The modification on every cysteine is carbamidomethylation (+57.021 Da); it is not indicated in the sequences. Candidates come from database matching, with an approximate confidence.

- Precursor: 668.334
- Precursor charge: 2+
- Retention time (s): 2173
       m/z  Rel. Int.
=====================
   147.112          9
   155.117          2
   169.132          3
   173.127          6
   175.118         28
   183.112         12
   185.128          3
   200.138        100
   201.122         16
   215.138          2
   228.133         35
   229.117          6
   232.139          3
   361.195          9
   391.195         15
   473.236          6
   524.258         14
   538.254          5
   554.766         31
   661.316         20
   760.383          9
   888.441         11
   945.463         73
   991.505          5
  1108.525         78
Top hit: NLYGGAVHYWR
How sure: near certain, 99%
PTMs: none
Intensity explained: 86%
Residues whose order the peaks leave open: N1-L2, G5-A6
Fragment matches: y1 175.118; a2 200.138; b2 228.133; y2 361.195; b3 391.195; y8++ 473.236; y3 524.258; y9++ 554.766; y4 661.316; y5 760.383; y7 888.441; y8 945.463; y9 1108.525

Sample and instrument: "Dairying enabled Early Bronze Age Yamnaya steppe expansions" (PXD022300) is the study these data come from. The sample: organism: Homo sapiens; material: dental calculus (ancient). Proteins were proteolysed with trypsin. Which instrument? Q Exactive HF.